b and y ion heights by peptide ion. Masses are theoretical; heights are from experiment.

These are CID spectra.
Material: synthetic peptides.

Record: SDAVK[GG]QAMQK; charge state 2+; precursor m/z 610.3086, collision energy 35
(203.066, 10) (b(2))
(274.103, 35) (b(3))
(275.171, 14) (y(2))
(372.188, 2) (b(6)²⁺)
(373.172, 18) (b(4))
(406.212, 42) (y(3))
(407.706, 5) (b(7)²⁺)
(424.226, 16) (y(6)²⁺)
(473.227, 2) (b(8)²⁺)
(473.761, 42) (y(7)²⁺)
(477.249, 41) (y(4))
(509.279, 100) (y(8)²⁺)
(537.256, 1) (b(9)²⁺)
(566.793, 10) (y(9)²⁺)
(605.308, 2) (y(5))
(615.310, 3) (b(5))
(743.368, 19) (b(6))
(814.405, 35) (b(7))
(847.445, 93) (y(6))
(945.446, 25) (b(8))
(946.514, 19) (y(7))
(1017.551, 5) (y(8))
(1073.504, 33) (b(9))

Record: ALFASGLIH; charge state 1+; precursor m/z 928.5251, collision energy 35
(269.161, 3) (y(2))
(332.197, 3) (b(3))
(382.245, 4) (y(3))
(403.234, 5) (b(4))
(439.266, 7) (y(4))
(490.266, 3) (b(5))
(526.298, 16) (y(5))
(547.287, 24) (b(6))
(597.336, 23) (y(6))
(660.372, 100) (b(7))
(744.404, 16) (y(7))
(773.456, 57) (b(8))
(857.488, 1) (y(8))

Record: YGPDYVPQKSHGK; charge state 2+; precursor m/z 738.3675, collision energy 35
(341.193, 4) (y(3))
(391.219, 1) (y(7)²⁺)
(428.225, 6) (y(4))
(433.172, 13) (b(4))
(522.285, 4) (y(9)²⁺)
(556.320, 3) (y(5))
(568.275, 6) (b(10)²⁺)
(579.799, 3) (y(10)²⁺)
(596.235, 8) (b(5))
(628.325, 40) (y(11)²⁺)
(636.804, 7) (b(11)²⁺)
(656.836, 17) (y(12)²⁺)
(665.315, 6) (b(12)²⁺)
(684.379, 1) (y(6))
(695.304, 30) (b(6))
(781.432, 100) (y(7))
(880.500, 21) (y(8))
(920.415, 1) (b(8))
(1043.563, 19) (y(9))
(1048.510, 3) (b(9))
(1135.542, 2) (b(10))
(1158.590, 2) (y(10))
(1255.643, 1) (y(11))
(1272.601, 5) (b(11))

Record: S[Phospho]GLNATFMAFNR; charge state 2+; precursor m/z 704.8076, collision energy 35
(225.027, 1) (b(2))
(289.162, 25) (y(2))
(338.111, 38) (b(3))
(436.230, 77) (y(3))
(452.154, 14) (b(4))
(479.234, 2) (y(8)²⁺)
(507.267, 85) (y(4))
(523.191, 56) (b(5))
(536.256, 6) (y(9)²⁺)
(592.798, 7) (y(10)²⁺)
(621.308, 4) (y(11)²⁺)
(624.239, 24) (b(6))
(638.308, 100) (y(5))
(771.307, 12) (b(7))
(785.376, 82) (y(6))
(886.424, 100) (y(7))
(902.348, 12) (b(8))
(957.461, 57) (y(8))
(973.385, 11) (b(9))
(1071.504, 85) (y(9))
(1120.453, 11) (b(10))
(1234.496, 6) (b(11))

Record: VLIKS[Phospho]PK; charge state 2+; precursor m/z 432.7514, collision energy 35
(147.113, 4) (y(1))
(213.160, 32) (b(2))
(244.166, 47) (y(2))
(270.133, 2) (y(4)²⁺)
(311.172, 2) (b(5)²⁺)
(326.244, 14) (b(3))
(326.675, 5) (y(5)²⁺)
(359.699, 5) (b(6)²⁺)
(383.217, 45) (y(6)²⁺)
(411.164, 13) (y(3))
(454.339, 6) (b(4))
(539.259, 24) (y(4))
(621.337, 16) (b(5))
(652.343, 100) (y(5))
(718.390, 2) (b(6))
(765.427, 7) (y(6))

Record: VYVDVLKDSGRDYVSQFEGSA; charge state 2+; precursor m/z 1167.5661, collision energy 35
(362.207, 1) (b(3))
(363.151, 4) (y(4))
(477.234, 21) (b(4))
(510.219, 10) (y(5))
(576.303, 14) (b(5))
(616.835, 2) (b(11)²⁺)
(638.278, 4) (y(6))
(689.387, 19) (b(6))
(701.815, 2) (y(13)²⁺)
(725.310, 15) (y(7))
(755.880, 2) (b(13)²⁺)
(805.415, 5) (b(14)²⁺)
(817.482, 5) (b(7))
(823.376, 4) (y(15)²⁺)
(824.378, 4) (y(8))
(848.931, 4) (b(15)²⁺)
(879.918, 9) (y(16)²⁺)
(912.960, 14) (b(16)²⁺)
(929.453, 46) (y(17)²⁺)
(932.509, 54) (b(8))
(986.494, 30) (b(17)²⁺)
(987.442, 41) (y(9))
(1019.541, 14) (b(9))
(1036.500, 20) (y(19)²⁺)
(1051.016, 100) (b(18)²⁺)
(1076.562, 4) (b(10))
(1079.526, 29) (b(19)²⁺)
(1102.469, 3) (y(10))
(1118.032, 8) (y(20)²⁺)
(1123.042, 47) (b(20)²⁺)
(1232.663, 20) (b(11))
(1258.570, 8) (y(11))
(1315.591, 16) (y(12))
(1347.690, 59) (b(12))
(1402.623, 89) (y(13))
(1510.754, 25) (b(13))
(1517.650, 67) (y(14))
(1609.822, 84) (b(14))
(1645.745, 37) (y(15))
(1696.854, 9) (b(15))
(1758.829, 19) (y(16))
(1824.913, 13) (b(16))
(1857.898, 2) (y(17))
(1971.981, 1) (b(17))
(1972.925, 5) (y(18))

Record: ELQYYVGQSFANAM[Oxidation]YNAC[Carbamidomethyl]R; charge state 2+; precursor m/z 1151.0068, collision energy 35
(335.150, 2) (y(2))
(371.193, 3) (b(3))
(406.187, 10) (y(3))
(520.230, 20) (y(4))
(534.256, 3) (b(4))
(683.293, 29) (y(5))
(697.319, 11) (b(5))
(753.317, 1) (y(13)²⁺)
(796.388, 29) (b(6))
(802.851, 2) (y(14)²⁺)
(830.328, 26) (y(6))
(853.409, 6) (b(7))
(884.383, 6) (y(15)²⁺)
(901.365, 32) (y(7))
(965.914, 9) (y(16)²⁺)
(981.468, 22) (b(8))
(1015.408, 51) (y(8))
(1029.943, 12) (y(17)²⁺)
(1068.500, 18) (b(9))
(1086.446, 49) (y(9))
(1215.568, 8) (b(10))
(1233.514, 38) (y(10))
(1286.605, 22) (b(11))
(1320.546, 55) (y(11))
(1400.648, 10) (b(12))
(1448.604, 15) (y(12))
(1471.685, 15) (b(13))
(1505.626, 100) (y(13))
(1604.694, 25) (y(14))
(1618.721, 10) (b(14))
(1767.758, 16) (y(15))
(1781.784, 8) (b(15))
(1895.827, 3) (b(16))
(1930.821, 5) (y(16))
(1966.864, 4) (b(17))

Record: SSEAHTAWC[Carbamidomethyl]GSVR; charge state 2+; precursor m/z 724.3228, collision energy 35
(375.151, 6) (b(4))
(418.241, 14) (y(4))
(512.210, 34) (b(5))
(537.251, 37) (y(9)²⁺)
(572.769, 31) (y(10)²⁺)
(578.271, 37) (y(5))
(613.258, 31) (b(6))
(637.291, 17) (y(11)²⁺)
(680.807, 29) (y(12)²⁺)
(684.295, 46) (b(7))
(764.351, 69) (y(6))
(835.388, 86) (y(7))
(870.374, 17) (b(8))
(936.436, 100) (y(8))
(1030.405, 9) (b(9))
(1073.495, 31) (y(9))
(1144.532, 11) (y(10))
(1174.458, 3) (b(11))
(1273.527, 9) (b(12))

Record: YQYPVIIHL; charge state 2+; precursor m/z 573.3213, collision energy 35
(269.161, 4) (y(2))
(292.129, 68) (b(2))
(382.245, 5) (y(3))
(427.760, 5) (y(7)²⁺)
(455.193, 35) (b(3))
(491.790, 2) (y(8)²⁺)
(495.329, 8) (y(4))
(507.774, 19) (b(8)²⁺)
(552.245, 1) (b(4))
(651.314, 2) (b(5))
(691.450, 73) (y(6))
(764.398, 4) (b(6))
(854.513, 100) (y(7))
(877.482, 3) (b(7))
(1014.541, 1) (b(8))

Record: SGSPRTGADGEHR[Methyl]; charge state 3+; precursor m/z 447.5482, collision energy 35
(145.061, 6) (b(2))
(163.600, 5) (y(2)²⁺)
(189.135, 5) (y(1))
(228.122, 1) (y(3)²⁺)
(232.093, 11) (b(3))
(243.127, 2) (b(5)²⁺)
(256.632, 32) (y(4)²⁺)
(293.651, 1) (b(6)²⁺)
(314.146, 9) (y(5)²⁺)
(322.162, 1) (b(7)²⁺)
(326.194, 18) (y(2))
(349.664, 3) (y(6)²⁺)
(357.680, 3) (b(8)²⁺)
(378.175, 3) (y(7)²⁺)
(415.194, 11) (b(9)²⁺)
(428.699, 7) (y(8)²⁺)
(455.236, 4) (y(3))
(485.247, 3) (b(5))
(506.750, 3) (y(9)²⁺)
(508.226, 3) (b(11)²⁺)
(512.258, 13) (y(4))
(555.276, 100) (y(10)²⁺)
(576.755, 8) (b(12)²⁺)
(586.294, 3) (b(6))
(598.792, 61) (y(11)²⁺)
(627.284, 33) (y(5))
(643.316, 2) (b(7))
(698.322, 1) (y(6))
(714.353, 4) (b(8))
(829.380, 10) (b(9))

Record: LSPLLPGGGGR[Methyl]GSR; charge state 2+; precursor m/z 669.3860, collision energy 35
(298.176, 9) (b(3))
(319.172, 2) (y(3))
(330.680, 1) (y(7)²⁺)
(359.191, 2) (y(8)²⁺)
(407.718, 27) (y(9)²⁺)
(411.260, 16) (b(4))
(464.260, 10) (y(10)²⁺)
(489.289, 2) (y(4))
(510.303, 1) (b(11)²⁺)
(520.802, 3) (y(11)²⁺)
(524.344, 16) (b(5))
(538.814, 3) (b(12)²⁺)
(546.311, 2) (y(5))
(569.328, 88) (y(12)²⁺)
(582.330, 4) (b(13)²⁺)
(603.332, 6) (y(6))
(612.844, 20) (y(13)²⁺)
(621.397, 4) (b(6))
(660.354, 100) (y(7))
(717.375, 4) (y(8))
(735.440, 1) (b(8))
(814.428, 70) (y(9))
(927.512, 6) (y(10))
(1019.600, 2) (b(11))
(1040.596, 1) (y(11))
(1076.621, 1) (b(12))
(1137.649, 1) (y(12))
(1163.653, 4) (b(13))